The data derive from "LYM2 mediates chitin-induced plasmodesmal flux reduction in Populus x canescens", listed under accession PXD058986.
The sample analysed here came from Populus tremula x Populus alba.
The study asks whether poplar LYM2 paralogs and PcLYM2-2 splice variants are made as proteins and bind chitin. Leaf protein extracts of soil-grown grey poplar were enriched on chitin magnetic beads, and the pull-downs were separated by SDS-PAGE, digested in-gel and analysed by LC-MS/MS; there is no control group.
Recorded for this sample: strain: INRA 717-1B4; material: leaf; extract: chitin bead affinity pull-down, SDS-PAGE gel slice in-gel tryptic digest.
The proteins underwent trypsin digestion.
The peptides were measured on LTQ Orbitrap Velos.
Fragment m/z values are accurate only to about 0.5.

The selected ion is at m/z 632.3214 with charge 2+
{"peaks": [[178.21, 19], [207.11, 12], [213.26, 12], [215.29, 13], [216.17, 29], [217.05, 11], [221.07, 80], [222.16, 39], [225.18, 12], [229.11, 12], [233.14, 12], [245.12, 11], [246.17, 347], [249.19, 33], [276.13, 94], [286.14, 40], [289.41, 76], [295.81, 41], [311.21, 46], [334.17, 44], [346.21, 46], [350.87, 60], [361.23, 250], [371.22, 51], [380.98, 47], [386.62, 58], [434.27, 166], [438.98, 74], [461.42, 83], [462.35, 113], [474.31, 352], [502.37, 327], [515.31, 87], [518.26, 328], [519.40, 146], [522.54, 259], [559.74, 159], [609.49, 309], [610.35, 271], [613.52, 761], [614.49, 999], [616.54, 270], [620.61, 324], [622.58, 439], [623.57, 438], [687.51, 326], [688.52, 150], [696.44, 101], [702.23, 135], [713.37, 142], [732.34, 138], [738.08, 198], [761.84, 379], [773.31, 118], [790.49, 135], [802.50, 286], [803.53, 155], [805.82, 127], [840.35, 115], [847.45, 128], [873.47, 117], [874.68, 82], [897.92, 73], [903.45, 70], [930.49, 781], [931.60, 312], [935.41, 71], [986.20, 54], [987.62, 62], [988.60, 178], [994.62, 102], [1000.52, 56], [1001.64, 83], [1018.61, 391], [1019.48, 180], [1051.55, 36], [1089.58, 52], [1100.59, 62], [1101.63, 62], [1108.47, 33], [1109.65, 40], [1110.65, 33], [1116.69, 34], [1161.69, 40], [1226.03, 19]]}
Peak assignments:
246.17  y2 +AR
361.23  y3 +D
474.31  y4 +I
687.51  y6 +NV
802.50  y7 +D
873.47  y8 +A
930.49  y9 +G
522.54  y10++ +L
1100.59  y11 +G
221.07  b2 +YG
334.17  b3 +L
462.35  b5 +GA
790.49  b8 +DNV
903.45  b9 +I
1018.61  b10 +D
1089.58  b11 +A
773.31  b8-NH3
1000.52  b10-H2O
434.27  a5
688.52  y6 isotope
803.53  y7 isotope
931.60  y9 isotope
1019.48  b10 isotope
Leading candidate: YGLGADNVIDAR (99%)
Modified residues: none
Formula: C54H86N16O19
Theoretical neutral mass: 1262.6255 Da
Explained intensity: 37%
Backbone bonds with an ion: 10 of 11
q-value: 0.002
Order not fixed by the main ion series: N7-V8